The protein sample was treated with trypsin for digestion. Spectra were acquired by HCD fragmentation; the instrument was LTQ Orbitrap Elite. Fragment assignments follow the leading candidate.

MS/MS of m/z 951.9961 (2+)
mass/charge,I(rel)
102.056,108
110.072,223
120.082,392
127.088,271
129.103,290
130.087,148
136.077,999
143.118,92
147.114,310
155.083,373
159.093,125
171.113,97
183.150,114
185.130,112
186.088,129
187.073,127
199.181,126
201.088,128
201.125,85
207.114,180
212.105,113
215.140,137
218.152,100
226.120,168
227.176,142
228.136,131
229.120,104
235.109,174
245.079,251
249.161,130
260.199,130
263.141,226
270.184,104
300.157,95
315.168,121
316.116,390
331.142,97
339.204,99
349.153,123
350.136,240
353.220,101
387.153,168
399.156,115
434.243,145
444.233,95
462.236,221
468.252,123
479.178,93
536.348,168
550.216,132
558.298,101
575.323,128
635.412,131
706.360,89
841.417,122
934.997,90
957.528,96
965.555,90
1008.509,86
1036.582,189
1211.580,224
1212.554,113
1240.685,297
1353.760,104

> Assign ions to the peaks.
147.11 [y(1)], 260.20 [y(2)], 536.35 [y(4)], 635.41 [y(5)], 965.56 [y(8)], 1036.58 [y(9)], 1240.69 [y(11)], 1353.76 [y(12)], 235.11 [b(2)], 350.14 [b(3)], 479.18 [b(4)], 550.22 [b(5)], 129.10 [y(1)-H2O], 130.09 [y(1)-NH3], 207.11 [a(2)], 270.18 [internal GIV], 316.12 [internal ADE], 387.15 [internal ADEA], 102.06 [immonium E], 120.08 [immonium F], 136.08 [immonium Y]

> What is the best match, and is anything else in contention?
YADEALGFAC[Carbamidomethyl]GIVYLIK
Chance of being right: 99%

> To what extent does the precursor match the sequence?
The deviation from the calculated m/z of 951.9871 is +9.4 ppm.